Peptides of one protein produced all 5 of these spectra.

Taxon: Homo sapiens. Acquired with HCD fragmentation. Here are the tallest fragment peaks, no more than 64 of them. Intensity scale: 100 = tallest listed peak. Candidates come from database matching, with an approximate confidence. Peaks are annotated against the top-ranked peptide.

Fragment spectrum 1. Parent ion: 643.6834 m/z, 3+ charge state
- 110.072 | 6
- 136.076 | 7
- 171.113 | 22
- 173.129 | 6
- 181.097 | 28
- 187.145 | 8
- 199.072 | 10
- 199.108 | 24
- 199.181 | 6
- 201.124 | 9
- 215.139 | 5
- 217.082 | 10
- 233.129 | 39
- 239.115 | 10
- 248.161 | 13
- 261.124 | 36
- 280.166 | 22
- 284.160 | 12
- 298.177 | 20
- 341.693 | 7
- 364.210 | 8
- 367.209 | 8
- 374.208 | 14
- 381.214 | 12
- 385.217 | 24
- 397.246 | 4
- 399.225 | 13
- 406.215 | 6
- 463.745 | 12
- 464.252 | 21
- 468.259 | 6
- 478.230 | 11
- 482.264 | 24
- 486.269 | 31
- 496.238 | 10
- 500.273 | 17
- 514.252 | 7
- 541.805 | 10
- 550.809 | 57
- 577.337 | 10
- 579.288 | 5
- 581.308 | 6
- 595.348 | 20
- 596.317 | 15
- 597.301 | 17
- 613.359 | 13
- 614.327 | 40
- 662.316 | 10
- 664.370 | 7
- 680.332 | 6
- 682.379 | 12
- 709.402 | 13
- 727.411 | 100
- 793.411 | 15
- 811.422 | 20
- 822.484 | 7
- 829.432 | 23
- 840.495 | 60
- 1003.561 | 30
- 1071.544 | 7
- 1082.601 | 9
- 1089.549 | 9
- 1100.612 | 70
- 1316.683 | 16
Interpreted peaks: 727.411: y6, 1100.612: y9, 840.495: y7, 550.809: y9^2, 614.327: y5, 233.129: int PY-CO, 261.124: int PY, 486.269: y4, 1003.561: y8, 181.097: b2-H2O, 482.264: b5-H2O, 385.217: y3, 199.108: b2, 829.432: b8, 280.166: b3-H2O, 171.113: a2, 811.422: b8-H2O, 298.177: b3, 595.348: b6-H2O, 597.301: y5-NH3, 500.273: b5, 1316.683: y11, 596.317: y5-H2O, 374.208: int PYI, 613.359: b6, 709.402: y6-H2O, 399.225: b4, 248.161: y2, 682.379: b7-H2O, 381.214: b4-H2O, 199.072: int SE-H2O, 239.115: int TH, 541.805: y9-H2O^2, 217.082: int SE, 1089.549: b10, 201.124: int TV, 1082.601: y9-H2O, 367.209: y3-H2O, 187.145: int TI-CO, 364.210: y6^2, 136.076: immonium Y, 822.484: y7-H2O, 1071.544: b10-H2O, 468.259: y4-H2O, 110.072: immonium H, 173.129: int TV-CO, 215.139: int TI
Top candidate: PTVTTISEPYIIQTHTK - 0.99

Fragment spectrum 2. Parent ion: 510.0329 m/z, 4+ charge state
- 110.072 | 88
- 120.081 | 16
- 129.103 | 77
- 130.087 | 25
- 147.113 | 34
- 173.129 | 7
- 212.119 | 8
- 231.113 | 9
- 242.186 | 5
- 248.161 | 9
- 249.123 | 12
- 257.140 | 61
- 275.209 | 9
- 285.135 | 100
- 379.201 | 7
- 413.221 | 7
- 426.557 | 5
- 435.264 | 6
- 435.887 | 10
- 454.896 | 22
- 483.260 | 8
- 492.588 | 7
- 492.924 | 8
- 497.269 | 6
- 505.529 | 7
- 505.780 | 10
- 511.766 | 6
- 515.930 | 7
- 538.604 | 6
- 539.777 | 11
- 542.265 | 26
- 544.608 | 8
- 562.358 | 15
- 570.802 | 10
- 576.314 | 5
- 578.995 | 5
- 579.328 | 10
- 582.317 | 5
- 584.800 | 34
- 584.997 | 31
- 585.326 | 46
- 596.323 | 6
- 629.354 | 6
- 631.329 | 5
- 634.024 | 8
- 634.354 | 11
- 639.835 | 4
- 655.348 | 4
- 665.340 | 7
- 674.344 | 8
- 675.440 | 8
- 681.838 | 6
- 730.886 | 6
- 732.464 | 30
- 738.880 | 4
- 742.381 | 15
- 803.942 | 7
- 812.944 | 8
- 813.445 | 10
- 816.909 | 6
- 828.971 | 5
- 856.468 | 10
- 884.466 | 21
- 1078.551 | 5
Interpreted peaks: 285.135: b2, 110.072: immonium H, 129.103: y1-H2O, 257.140: a2, 147.113: y1, 584.800: b10^2, 584.997: y16^3, 732.464: y7, 130.087: y1-NH3, 454.896: b12^3, 120.081: immonium F, 562.358: y5, 634.354: y17^3 13C, 435.887: b11^3, 505.780: precursor-NH3^4, 275.209: y2, 492.924: b13^3 13C, 634.024: y17^3, 675.440: y6, 492.588: b13^3, 505.529: precursor-H2O^4, 435.264: y8^2, 629.354: y12^2, 681.838: b12^2, 816.909: b15-NH3^2, 242.186: int LK
Top candidate: HFPEIRPGSFHGLSSLKK - 0.99

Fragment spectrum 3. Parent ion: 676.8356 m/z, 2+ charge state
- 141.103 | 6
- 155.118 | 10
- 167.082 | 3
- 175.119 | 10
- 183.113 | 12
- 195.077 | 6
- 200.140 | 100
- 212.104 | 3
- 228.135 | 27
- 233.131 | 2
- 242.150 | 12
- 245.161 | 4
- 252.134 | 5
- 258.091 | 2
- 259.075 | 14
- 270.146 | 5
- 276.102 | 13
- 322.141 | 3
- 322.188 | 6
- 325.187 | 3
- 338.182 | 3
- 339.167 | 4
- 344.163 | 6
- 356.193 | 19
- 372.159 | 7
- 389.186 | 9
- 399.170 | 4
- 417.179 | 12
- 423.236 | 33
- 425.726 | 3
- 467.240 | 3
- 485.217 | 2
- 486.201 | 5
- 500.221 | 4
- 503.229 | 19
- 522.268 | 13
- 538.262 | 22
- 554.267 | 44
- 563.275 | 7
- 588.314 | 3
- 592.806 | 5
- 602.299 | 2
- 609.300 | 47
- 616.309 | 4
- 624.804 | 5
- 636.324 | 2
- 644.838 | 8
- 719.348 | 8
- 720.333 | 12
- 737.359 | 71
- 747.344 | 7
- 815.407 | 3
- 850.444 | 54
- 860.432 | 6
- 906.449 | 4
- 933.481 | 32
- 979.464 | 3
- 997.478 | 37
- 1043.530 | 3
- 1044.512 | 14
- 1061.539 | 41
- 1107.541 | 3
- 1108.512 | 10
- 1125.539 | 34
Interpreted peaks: 200.140: a2, 737.359: y6, 850.444: y7, 609.300: y5, 554.267: y9-H2O^2, 1061.539: y9-CH4SO, 997.478: y8, 1125.539: y9, 423.236: y3, 933.481: y8-CH4SO, 228.135: b2, 538.262: y4, 503.229: b4, 356.193: b3, 276.102: int QM[Oxidation], 720.333: y6-NH3, 242.150: int IQ, 175.119: y1, 1108.512: y9-NH3, 389.186: int IQM[Oxidation], 644.838: precursor-CH4SO^2, 719.348: y6-H2O, 563.275: y9^2, 322.188: y2, 486.201: b4-NH3, 339.167: b3-NH3, 616.309: b5, 425.726: y7^2, 815.407: b7, 588.314: a5, 338.182: b3-H2O, 979.464: y8-H2O, 485.217: b4-H2O
Top candidate: NIQM[Oxidation]IQADTFR - 0.99

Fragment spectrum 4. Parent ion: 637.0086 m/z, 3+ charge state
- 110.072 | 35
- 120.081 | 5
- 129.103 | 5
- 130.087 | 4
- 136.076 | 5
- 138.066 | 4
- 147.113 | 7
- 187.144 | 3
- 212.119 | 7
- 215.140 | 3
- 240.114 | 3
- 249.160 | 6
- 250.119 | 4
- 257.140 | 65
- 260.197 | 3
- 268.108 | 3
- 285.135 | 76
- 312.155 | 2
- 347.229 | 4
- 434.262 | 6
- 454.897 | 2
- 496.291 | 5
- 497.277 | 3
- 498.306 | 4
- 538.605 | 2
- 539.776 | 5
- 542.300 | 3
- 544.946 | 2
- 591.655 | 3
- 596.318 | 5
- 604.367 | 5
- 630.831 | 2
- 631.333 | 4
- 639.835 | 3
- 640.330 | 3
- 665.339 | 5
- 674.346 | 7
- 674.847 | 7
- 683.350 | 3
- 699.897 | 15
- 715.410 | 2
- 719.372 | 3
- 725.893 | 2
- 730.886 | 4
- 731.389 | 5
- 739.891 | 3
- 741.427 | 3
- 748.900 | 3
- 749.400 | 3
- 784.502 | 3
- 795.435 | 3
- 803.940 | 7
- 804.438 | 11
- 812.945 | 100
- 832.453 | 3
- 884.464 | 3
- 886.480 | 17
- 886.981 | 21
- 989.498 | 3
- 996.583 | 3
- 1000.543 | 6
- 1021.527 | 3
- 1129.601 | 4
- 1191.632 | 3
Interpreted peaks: 812.945: y15^2, 285.135: b2, 257.140: a2, 110.072: immonium H, 886.981: y16^2 13C, 886.480: y16^2, 699.897: y13^2, 804.438: y15-NH3^2, 803.940: y15-H2O^2, 147.113: y1, 434.262: y4, 129.103: y1-H2O, 604.367: y6, 120.081: immonium F, 496.291: int PEIR, 631.333: precursor-NH3^3, 130.087: y1-NH3, 1129.601: y11, 347.229: y3, 260.197: y2, 1021.527: b9, 542.300: y15^3, 741.427: y7
Top candidate: HFPEIRPGSFHGLSSLK - 0.99

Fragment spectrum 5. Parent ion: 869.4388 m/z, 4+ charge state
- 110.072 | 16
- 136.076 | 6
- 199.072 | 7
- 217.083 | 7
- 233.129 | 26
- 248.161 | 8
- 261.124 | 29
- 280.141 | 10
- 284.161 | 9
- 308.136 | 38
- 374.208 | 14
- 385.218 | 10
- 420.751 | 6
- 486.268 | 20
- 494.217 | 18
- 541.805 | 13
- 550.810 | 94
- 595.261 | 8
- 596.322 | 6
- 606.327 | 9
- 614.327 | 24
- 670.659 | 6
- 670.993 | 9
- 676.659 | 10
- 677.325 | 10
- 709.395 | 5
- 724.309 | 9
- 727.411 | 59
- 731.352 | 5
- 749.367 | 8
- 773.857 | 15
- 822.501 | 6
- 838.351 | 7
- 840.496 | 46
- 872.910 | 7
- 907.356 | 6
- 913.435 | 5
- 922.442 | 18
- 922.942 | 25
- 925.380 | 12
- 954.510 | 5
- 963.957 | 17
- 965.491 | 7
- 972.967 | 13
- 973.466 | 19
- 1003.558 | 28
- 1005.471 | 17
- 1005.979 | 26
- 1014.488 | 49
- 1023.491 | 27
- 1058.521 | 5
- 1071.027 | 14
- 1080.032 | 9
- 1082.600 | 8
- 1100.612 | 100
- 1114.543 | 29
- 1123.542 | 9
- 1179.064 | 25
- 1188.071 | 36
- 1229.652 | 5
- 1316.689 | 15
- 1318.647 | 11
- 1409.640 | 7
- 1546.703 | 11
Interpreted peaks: 1100.612: y9, 550.810: y9^2, 727.411: y6, 1014.488: b19-H2O^2, 840.496: y7, 308.136: b3, 1188.071: b22^2, 261.124: int PY, 1114.543: b21-H2O^2, 1003.558: y8, 1023.491: b19^2, 233.129: int PY-CO, 1179.064: b22-H2O^2, 922.942: b17^2 13C, 614.327: y5, 486.268: y4, 973.466: b18^2 13C, 494.217: b4, 922.442: b17^2, 963.957: b18-H2O^2, 110.072: immonium H, 1316.689: y11, 773.857: b14^2, 374.208: int PYI, 1071.027: b20-H2O^2, 972.967: b18^2, 541.805: y9-H2O^2, 925.380: b8, 1546.703: b14, 385.218: y3, 280.141: a3, 1080.032: b20^2, 606.327: y10-H2O^2, 1123.542: b21^2, 724.309: b6, 595.261: b5, 248.161: y2, 1082.600: y9-H2O, 749.367: b21^3, 838.351: b7, 217.083: int SE, 872.910: b16^2, 1409.640: b13, 199.072: int SE-H2O, 596.322: y5-H2O, 136.076: immonium Y, 420.751: y7^2, 1229.652: y10, 913.435: b17-H2O^2, 709.395: y6-H2O
Top candidate: [Acetyl]-GAHWTENSLGNSLHPTVTTISEPYIIQTHTK - 0.99

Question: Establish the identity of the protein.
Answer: Leucine-rich repeat-containing protein 4 (LRRC4, Q9HBW1).

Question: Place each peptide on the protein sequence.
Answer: NIQMIQADTFR (86-96), HFPEIRPGSFHGLSSLK (229-245), HFPEIRPGSFHGLSSLKK (229-246), GAHWTENSLGNSLHPTVTTISEPYIIQTHTK (615-645), PTVTTISEPYIIQTHTK (629-645).

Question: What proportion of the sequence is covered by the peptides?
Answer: The covered part amounts to 60 of 653 residues (9%).